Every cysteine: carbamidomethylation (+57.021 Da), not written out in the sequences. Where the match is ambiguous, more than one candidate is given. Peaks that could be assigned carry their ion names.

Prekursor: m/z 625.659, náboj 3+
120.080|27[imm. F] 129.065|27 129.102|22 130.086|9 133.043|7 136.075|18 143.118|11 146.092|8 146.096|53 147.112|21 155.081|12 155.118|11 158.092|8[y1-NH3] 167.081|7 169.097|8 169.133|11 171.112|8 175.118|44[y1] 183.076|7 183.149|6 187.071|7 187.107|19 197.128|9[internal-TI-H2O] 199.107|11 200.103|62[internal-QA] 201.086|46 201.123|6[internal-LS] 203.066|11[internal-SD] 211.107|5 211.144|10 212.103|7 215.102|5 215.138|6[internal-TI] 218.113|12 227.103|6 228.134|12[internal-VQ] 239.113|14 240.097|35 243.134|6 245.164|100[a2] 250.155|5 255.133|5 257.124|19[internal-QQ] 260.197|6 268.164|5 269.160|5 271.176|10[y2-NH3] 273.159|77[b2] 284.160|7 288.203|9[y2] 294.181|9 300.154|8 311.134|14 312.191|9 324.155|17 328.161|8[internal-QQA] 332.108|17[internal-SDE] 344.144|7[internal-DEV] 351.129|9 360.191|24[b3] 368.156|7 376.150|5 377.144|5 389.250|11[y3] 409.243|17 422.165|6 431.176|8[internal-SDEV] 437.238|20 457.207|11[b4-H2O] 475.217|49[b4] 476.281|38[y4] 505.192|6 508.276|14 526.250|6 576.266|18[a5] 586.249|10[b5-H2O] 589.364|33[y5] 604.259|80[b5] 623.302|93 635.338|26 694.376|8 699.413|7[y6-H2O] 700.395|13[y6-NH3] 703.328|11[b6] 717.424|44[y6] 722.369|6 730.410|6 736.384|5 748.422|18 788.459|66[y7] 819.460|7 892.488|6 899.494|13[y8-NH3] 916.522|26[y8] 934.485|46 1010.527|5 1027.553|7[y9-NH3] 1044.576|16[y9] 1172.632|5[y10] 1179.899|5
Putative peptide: [+26.0157]-VFSDEVQQQAQLSTIR [0.85]
Modifications: an acetaldehyde adduct on the N-terminus | Calculated monoisotopic mass: 1873.9534 Da | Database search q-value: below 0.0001 | From protein: Eukaryotic translation initiation factor 3 subunit L (EIF3L, Q9Y262) | Precursor neutral mass: 1873.955 Da

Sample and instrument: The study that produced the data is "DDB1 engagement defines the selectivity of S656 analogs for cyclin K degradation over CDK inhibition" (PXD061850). In terms of species, the sample is from Homo sapiens. The protease used was trypsin. Fragmentation by HCD; spectra measured on Q Exactive HF.